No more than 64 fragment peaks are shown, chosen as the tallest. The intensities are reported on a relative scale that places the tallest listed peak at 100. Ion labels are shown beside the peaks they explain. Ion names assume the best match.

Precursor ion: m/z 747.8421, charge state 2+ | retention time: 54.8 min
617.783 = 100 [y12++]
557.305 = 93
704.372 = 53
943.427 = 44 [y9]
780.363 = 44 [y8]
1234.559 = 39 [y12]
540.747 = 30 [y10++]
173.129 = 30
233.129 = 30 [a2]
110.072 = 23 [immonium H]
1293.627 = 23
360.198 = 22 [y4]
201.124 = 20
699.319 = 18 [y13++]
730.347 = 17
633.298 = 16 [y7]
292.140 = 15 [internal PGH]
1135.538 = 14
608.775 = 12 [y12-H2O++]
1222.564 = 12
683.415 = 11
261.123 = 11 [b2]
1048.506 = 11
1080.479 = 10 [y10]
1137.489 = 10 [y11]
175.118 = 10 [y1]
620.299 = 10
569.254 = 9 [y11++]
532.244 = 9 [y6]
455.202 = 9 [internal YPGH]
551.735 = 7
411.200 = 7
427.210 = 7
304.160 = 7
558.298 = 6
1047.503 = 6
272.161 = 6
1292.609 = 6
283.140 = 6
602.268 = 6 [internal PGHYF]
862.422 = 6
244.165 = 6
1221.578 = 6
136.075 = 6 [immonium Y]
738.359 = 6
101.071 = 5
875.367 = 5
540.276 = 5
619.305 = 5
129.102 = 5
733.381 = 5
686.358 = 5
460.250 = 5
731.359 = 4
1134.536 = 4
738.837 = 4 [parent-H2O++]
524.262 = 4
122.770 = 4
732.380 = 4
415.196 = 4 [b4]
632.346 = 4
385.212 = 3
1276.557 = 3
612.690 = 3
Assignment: PYPGHYFTGDGAGR
Assignment confidence: secure, 99%
Modified residues: none
Error: +0.6 ppm
Explained intensity: 52%
Bonds covered: 10 of 13
Observed mass: 1493.670 Da
Order taken from the database: G9-D10, G11-G13

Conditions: The digest was prepared with trypsin. Fragmentation method: HCD.